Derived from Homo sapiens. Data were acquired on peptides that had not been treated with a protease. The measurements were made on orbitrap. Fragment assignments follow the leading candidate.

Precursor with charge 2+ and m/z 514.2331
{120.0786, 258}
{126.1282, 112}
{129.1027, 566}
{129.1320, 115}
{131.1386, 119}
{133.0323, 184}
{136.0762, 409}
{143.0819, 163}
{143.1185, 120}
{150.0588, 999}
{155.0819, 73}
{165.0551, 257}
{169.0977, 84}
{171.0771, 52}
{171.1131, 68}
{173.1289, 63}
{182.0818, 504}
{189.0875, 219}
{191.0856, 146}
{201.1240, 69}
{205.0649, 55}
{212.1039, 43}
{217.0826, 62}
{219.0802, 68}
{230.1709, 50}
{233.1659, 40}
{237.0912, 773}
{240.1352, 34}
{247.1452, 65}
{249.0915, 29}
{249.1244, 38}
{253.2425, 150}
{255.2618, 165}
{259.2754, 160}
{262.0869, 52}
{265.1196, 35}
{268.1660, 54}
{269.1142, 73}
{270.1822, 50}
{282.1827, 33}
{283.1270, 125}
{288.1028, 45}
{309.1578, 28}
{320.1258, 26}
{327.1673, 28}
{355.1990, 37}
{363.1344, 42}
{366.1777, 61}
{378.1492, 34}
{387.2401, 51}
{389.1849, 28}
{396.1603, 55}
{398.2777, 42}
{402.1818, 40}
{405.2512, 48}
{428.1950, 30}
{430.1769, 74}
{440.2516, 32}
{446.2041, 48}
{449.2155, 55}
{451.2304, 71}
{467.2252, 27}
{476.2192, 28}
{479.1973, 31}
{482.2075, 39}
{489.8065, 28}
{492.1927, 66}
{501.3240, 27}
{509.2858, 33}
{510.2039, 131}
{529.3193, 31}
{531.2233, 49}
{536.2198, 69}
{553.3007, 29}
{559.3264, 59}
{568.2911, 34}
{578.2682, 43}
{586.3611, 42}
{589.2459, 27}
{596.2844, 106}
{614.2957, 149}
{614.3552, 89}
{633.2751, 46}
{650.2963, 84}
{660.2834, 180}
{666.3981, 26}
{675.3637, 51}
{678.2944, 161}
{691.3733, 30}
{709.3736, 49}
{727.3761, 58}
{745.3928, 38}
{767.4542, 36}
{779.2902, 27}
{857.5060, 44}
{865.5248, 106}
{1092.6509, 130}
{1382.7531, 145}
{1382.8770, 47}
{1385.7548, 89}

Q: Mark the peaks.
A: 150.0588: y1 +M, 237.0912: y2 +S, 249.1244: b2 +FT, 396.1603: b3 +M[Oxidation], 510.2039: b5 +GG, 678.2944: b7 +PA, 219.0802: y2-H2O, 614.2957: y7-H2O, 378.1492: b3-H2O, 389.1849: b4-CH4SO, 446.2041: b5-CH4SO, 492.1927: b5-H2O, 589.2459: b6-H2O, 660.2834: b7-H2O, 727.3761: b8-CH4SO, 482.2075: a5, 650.2963: a7, 212.1039: GGP internal, 262.0869: M[Oxidation]GG internal, 282.1827: PAI internal, 363.1344: TM[Oxidation]GG internal

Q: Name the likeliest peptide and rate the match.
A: FTM[Oxidation]GGPAISM 99%

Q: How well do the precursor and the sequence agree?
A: theoretical_mz=514.2330; error=+0.2 ppm.

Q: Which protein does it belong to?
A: Histone-arginine methyltransferase CARM1 (CARM1, Q86X55), residues 584 to 593.